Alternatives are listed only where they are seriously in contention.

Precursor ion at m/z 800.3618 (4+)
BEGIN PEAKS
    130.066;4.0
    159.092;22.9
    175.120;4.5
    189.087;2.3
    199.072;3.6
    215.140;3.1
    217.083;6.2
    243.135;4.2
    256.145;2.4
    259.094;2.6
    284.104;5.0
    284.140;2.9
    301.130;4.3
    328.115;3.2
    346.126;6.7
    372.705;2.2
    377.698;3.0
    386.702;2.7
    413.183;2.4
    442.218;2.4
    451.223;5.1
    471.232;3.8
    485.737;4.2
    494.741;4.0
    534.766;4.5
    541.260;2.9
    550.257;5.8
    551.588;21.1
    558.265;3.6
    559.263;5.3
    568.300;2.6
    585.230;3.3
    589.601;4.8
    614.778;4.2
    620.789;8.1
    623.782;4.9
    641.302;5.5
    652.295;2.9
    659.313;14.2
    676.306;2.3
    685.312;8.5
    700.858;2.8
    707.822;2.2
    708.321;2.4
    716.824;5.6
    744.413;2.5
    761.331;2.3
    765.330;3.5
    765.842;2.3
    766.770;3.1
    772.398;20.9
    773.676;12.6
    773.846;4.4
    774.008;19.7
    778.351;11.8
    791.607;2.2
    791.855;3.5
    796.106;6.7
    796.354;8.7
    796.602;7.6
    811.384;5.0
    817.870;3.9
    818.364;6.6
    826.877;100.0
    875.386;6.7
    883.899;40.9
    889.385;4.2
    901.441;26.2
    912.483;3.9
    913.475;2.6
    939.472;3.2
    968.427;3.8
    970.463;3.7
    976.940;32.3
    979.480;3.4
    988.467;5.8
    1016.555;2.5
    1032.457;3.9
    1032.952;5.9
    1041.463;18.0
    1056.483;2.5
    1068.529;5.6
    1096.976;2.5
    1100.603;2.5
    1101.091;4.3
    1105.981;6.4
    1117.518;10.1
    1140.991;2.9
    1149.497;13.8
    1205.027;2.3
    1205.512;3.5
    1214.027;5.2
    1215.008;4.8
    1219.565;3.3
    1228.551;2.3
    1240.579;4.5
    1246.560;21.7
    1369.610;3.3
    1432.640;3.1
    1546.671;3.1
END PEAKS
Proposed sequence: GREQSTLESEEWNPWEGDEKNEQQHR
Probability: 99%
Modified residues: none | Theoretical neutral mass: 3197.4035 Da | Error: +4.6 ppm | Intensity explained: 86% | Species: Homo sapiens | Order taken from the database: G1-Q4, G17-D18, N21-E22, Q23-H25
Fragment annotation:
159.092  imm W
175.120  y1
189.087  int. ST
199.072  int. ES-H2O
215.140  int. TL
217.083  int. ES
243.135  int. LE
256.145  int. PW-CO
259.094  int. EE
284.140  int. PW
301.130  int. WN
328.115  int. ESE-H2O
346.126  int. ESE
377.698  b7-H2O^2
386.702  b7^2
413.183  int. PWE
442.218  b8-H2O^2
451.223  b8^2
471.232  b4
485.737  b9-H2O^2
494.741  b9^2
534.766  y8^2
550.257  b10-H2O^2
551.588  y13^3
558.265  b5
559.263  b10^2
568.300  y4
585.230  int. PWEGD
589.601  y14^3
614.778  b11-H2O^2
620.789  y10^2
623.782  b11^2
641.302  b6-H2O
659.313  b6
676.306  y11-H2O^2
685.312  y11^2
707.822  b12-H2O^2
708.321  b12-H2O^2 isotope
716.824  b12^2
765.330  b13-NH3^2
772.398  b7
773.846  b13^2
778.351  y12^2
796.106  precursor-NH3^4
796.354  precursor-NH3^4 isotope
796.602  precursor-NH3^4 2nd isotope
811.384  y6
817.870  y13-H2O^2
818.364  y13-NH3^2
826.877  y13^2
875.386  y14-NH3^2
883.899  y14^2
901.441  b8
939.472  y7
968.427  y15-NH3^2
970.463  b9-H2O
976.940  y15^2
988.467  b9
1032.457  y16-H2O^2
1032.952  y16-NH3^2
1041.463  y16^2
1068.529  y8
1096.976  y17-H2O^2
1105.981  y17^2
1117.518  b10
1140.991  y18-NH3^2
1149.497  y18^2
1205.512  y19-NH3^2
1214.027  y19^2
1228.551  b11-H2O
1240.579  y10
1246.560  b11
1369.610  y11
1432.640  b12
1546.671  b13

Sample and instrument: Taxonomy: Homo sapiens. Peptides were generated by digestion with trypsin. Ion dissociation was performed by HCD.